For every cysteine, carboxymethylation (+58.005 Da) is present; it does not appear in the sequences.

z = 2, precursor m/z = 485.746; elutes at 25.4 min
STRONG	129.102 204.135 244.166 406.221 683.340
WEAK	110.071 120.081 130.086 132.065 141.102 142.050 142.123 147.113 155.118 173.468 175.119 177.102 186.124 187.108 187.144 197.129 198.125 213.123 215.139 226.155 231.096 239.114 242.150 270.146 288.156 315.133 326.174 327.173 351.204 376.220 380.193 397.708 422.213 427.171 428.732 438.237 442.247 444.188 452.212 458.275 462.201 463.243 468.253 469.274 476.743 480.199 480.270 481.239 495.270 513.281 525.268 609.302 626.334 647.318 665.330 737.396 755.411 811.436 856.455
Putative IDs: unassigned
Precursor neutral mass: 969.477 Da

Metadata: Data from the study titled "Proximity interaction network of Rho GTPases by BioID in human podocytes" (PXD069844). The material is from Homo sapiens. BioID proximity labelling in immortalized human podocytes with BirA-tagged RhoA, Rac1 and Cdc42 baits. Baits cover wild-type, nucleotide-free and constitutively active forms to map interactors of each nucleotide state. Conditions of this sample: material: immortalized podocytes, streptavidin pulldown; treatment: BioID bait Rac1; genotype: nucleotide-free mutant. Proteins were proteolysed with trypsin. Mass spectrometer used: Orbitrap Fusion.